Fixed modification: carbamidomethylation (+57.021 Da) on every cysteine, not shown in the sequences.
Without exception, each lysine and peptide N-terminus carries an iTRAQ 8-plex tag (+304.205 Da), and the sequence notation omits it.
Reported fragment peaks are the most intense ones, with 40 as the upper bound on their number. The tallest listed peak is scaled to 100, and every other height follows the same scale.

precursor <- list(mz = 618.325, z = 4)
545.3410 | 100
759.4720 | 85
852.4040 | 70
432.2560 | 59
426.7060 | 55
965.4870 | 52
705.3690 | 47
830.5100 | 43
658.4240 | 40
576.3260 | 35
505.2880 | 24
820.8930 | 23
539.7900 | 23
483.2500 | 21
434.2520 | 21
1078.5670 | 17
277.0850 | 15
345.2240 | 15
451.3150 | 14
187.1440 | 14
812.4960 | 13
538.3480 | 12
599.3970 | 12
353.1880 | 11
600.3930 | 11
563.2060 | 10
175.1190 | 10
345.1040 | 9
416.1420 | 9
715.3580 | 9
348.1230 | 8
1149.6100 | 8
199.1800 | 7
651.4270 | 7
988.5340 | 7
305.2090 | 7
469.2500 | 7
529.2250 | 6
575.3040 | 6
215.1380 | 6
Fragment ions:
545.3410 y5+
759.4720 y7+
852.4040 b5+
432.2560 y4+
965.4870 b6+
705.3690 b4+
830.5100 y8+
658.4240 y6+
576.3260 b3+
505.2880 b2+
434.2520 b1+
1078.5670 b7+
277.0850 internal-EM[+15.9949]
345.2240 y3+
187.1440 internal-TI-CO
812.4960 y8-H2O+
175.1190 y1+
345.1040 internal-DDN
416.1420 internal-ADDN
348.1230 internal-AEM[+15.9949]
1149.6100 b8+
215.1380 internal-TI
Call: EAAEM[+15.9949]ILADDNFATIISAVR
P(correct): 0.99
Modified residues: oxidation on M5; Calculated monoisotopic mass: 2469.2728 Da; Explained intensity: 74%; Bonds covered: 15 of 19; Organism: Phaeodactylum tricornutum

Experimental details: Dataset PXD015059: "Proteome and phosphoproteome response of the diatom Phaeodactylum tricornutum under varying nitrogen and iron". Material from Phaeodactylum tricornutum was analysed. Conditions of this sample: material: cells. The digestion used trypsin. The mass spectrometer used for acquisition was LTQ Orbitrap Velos.